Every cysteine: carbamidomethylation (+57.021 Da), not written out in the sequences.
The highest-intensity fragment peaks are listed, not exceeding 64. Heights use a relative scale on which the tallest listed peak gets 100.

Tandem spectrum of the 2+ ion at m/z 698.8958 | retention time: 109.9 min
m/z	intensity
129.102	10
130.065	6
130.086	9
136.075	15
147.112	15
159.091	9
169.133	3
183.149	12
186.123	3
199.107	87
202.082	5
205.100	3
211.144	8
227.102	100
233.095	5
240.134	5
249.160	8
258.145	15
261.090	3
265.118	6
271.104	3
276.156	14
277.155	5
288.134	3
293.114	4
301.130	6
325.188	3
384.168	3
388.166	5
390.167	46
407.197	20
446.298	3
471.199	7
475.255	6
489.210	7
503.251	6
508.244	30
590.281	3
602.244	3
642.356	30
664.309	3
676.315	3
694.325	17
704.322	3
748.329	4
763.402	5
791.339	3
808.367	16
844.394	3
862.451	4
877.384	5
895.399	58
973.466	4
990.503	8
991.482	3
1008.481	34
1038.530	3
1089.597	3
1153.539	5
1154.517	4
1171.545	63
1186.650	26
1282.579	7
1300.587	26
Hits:
* LPPVQVAMDSLVK (highly likely, 90%)
Modifications: none
Error: -1.8 ppm
Backbone bonds with an ion: 7 of 12
Fragment ions:
  147.112 y1
  446.298 y4
  763.402 y7
  1089.597 y10
  1186.650 y11
  642.356 y12(2+)
  211.144 b2
  1038.530 b10
  129.102 y1-H2O
  130.086 y1-NH3
  183.149 a2

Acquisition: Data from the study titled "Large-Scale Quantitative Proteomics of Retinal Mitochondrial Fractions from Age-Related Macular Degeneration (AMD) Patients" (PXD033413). organism=Homo sapiens. Digest: trypsin. Instrument: Orbitrap Fusion Lumos.